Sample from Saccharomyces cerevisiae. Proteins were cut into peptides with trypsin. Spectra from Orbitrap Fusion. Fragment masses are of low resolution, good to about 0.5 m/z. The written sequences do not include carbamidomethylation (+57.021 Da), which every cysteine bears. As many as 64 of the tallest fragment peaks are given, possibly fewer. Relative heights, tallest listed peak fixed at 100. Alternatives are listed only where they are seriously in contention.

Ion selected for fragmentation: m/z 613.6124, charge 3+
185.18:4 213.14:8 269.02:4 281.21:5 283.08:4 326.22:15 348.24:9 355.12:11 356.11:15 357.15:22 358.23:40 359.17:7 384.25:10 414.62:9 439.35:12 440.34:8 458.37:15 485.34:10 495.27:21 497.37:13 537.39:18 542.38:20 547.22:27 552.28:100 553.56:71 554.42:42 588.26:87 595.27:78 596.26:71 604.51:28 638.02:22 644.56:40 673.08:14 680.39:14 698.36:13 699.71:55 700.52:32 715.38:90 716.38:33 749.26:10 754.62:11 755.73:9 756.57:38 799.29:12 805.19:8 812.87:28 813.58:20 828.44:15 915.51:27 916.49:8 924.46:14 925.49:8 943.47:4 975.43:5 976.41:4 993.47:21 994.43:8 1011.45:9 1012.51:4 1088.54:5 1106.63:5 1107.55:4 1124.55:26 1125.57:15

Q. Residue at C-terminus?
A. The residue is lysine (K).

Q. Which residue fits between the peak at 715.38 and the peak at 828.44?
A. Delta = 113.06; match: leucine or isoleucine (L/I) (residue mass 113.08).

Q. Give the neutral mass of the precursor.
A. 1837.815 Da [(m/z − 1.00728) × 3].

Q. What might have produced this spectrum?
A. ETNGYDPFSIYGFSNK
Est. probability: 0.99
Other candidates: none close

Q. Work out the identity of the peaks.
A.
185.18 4 ?
213.14 8 b2-H2O
269.02 4 ?
281.21 5 ?
283.08 4 ?
326.22 15 ?
348.24 9 y3
355.12 11 ?
356.11 15 ?
357.15 22 ?
358.23 40 y6(2+)
359.17 7 ?
384.25 10 b4-H2O
414.62 9 ?
439.35 12 ?
440.34 8 ?
458.37 15 y8(2+)
485.34 10 ?
495.27 21 y4
497.37 13 b9-H2O(2+)
537.39 18 ?
542.38 20 ?
547.22 27 b5-H2O
552.28 100 y5
553.56 71 ?
554.42 42 ?
588.26 87 ?
595.27 78 ?
596.26 71 ?
604.51 28 ?
638.02 22 y11(2+)
644.56 40 b11(2+)
673.08 14 b12(2+)
680.39 14 b6
698.36 13 y6-NH3
699.71 55 ?
700.52 32 ?
715.38 90 y6
716.38 33 y6 isotope
749.26 10 ?
754.62 11 ?
755.73 9 ?
756.57 38 ?
799.29 12 ?
805.19 8 y14(2+)
812.87 28 ?
813.58 20 ?
828.44 15 y7
915.51 27 y8
916.49 8 y8 isotope
924.46 14 b8
925.49 8 b8 isotope
943.47 4 ?
975.43 5 ?
976.41 4 ?
993.47 21 b9-H2O
994.43 8 ?
1011.45 9 b9
1012.51 4 b9 isotope
1088.54 5 ?
1106.63 5 b10-H2O
1107.55 4 ?
1124.55 26 b10
1125.57 15 b10 isotope